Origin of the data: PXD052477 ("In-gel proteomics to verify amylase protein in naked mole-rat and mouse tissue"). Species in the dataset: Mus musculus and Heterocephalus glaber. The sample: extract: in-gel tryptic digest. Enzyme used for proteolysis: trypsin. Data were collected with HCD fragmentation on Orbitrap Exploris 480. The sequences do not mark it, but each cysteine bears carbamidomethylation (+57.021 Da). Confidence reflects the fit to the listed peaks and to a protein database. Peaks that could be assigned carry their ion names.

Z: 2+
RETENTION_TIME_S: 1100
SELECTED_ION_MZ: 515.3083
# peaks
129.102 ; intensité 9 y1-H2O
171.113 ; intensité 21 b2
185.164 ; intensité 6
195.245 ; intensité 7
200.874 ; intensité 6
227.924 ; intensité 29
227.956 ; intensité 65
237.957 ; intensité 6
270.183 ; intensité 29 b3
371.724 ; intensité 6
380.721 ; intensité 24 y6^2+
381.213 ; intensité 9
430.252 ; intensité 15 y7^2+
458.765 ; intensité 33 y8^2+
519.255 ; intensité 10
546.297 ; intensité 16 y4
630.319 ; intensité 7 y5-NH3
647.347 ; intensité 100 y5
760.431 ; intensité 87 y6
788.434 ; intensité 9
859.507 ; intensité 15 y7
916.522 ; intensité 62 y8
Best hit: IGVITNREK (99%)
Modified residues: none | Calculated mass: 1028.5978 Da | Error: +4.1 ppm | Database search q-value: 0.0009 | Protein match: 40S ribosomal protein S4 (LOC101706577, A0AAX6P3Q7) | Residues: 204-212 | Precursor neutral mass: 1028.602 Da | Residues whose order the peaks leave open: N6-K9